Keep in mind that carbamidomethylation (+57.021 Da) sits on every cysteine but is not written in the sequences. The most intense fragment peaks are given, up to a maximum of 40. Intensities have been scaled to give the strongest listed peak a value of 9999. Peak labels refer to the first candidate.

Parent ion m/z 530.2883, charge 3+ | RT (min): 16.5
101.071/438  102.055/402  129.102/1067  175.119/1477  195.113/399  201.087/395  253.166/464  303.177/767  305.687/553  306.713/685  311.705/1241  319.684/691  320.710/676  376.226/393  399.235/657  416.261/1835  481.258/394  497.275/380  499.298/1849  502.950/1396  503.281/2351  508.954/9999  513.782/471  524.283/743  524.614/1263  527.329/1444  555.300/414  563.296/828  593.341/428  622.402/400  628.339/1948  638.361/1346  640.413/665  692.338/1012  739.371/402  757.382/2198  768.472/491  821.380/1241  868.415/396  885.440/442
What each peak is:
175.119 y1 +R
303.177 y2 +Q
416.261 y3 +L
563.296 y4 +M[Oxidation]
692.338 y5 +E
821.380 y6 +E
399.235 b3 +LRE
527.329 b4 +K
640.413 b5 +L
320.710 b5++
768.472 b6 +Q
513.782 b8++ +EE
499.298 y4-CH4SO
628.339 y5-CH4SO
757.382 y6-CH4SO
885.440 y7-CH4SO
253.166 b2-NH3
622.402 b5-H2O
311.705 b5-H2O++
376.226 b6-NH3++
508.954 precursor-CH4SO+++
524.283 precursor-H2O+++
524.614 precursor-NH3+++
101.071 imm Q
102.055 imm E
Best hit: LREKLQEEM[Oxidation]LQR
Estimated probability: 99%
Next best: none close
Monoisotopic mass: 1587.8403 Da
Precursor error: +1.8 ppm
Intensity explained: 75%
Protein: Vimentin (VIM, P08670)
Location: 185-196
Taxon: Homo sapiens

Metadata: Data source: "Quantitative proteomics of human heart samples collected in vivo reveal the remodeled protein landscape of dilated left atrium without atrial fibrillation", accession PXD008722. The biological source of the sample is Homo sapiens. Experimental condition: material: right atrium biopsy; clinical group: mitral valve regurgitation; fraction: 9. The digesting enzyme was trypsin. The measurements used Q Exactive as the mass spectrometer and HCD for fragmentation.